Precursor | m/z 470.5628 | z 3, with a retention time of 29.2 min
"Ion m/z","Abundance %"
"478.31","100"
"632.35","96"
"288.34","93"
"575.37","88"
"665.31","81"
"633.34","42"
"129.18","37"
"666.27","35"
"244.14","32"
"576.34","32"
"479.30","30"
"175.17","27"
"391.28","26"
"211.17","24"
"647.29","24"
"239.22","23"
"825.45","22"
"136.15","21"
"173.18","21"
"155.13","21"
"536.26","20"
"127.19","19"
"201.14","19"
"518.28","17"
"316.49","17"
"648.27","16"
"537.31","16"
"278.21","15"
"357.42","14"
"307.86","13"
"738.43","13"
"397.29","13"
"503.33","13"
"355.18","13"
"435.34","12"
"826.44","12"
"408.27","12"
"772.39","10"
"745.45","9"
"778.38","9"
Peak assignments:
  175.17 y1
  278.21 y2
  391.28 y3
  478.31 y4
  575.37 y5
  288.34 y5(2+)
  632.35 y6
  745.45 y7
  244.14 b2
  536.26 b4
  665.31 b5
  778.38 b6
  307.86 y6-H2O(2+)
  518.28 b4-H2O
  647.29 b5-H2O
  136.15 imm(Y)
  479.30 y4 13C
  576.34 y5 13C
  633.34 y6 13C
  666.27 b5 13C
Match: KDYEEIGPSICR
ID confidence: confident, 99%
Formula: C60H96N16O21S | Theoretical neutral mass: 1408.6657 Da | Error: +0.6 ppm | Cleavages seen: 9 of 11 | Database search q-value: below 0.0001 | From protein: Actin-related protein 3 (Actr3, Q99JY9) | Protein's organism: Mus musculus | Neutral mass: 1408.667 Da

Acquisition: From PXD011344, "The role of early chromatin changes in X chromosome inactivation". Organism of origin: Mus musculus. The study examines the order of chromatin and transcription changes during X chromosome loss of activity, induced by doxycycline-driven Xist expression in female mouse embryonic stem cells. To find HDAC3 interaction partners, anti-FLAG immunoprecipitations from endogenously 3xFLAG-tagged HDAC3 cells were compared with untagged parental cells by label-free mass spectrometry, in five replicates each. Protease used: trypsin. Run on Orbitrap Fusion, fragmented with HCD. Fragment tolerance: 0.5 m/z.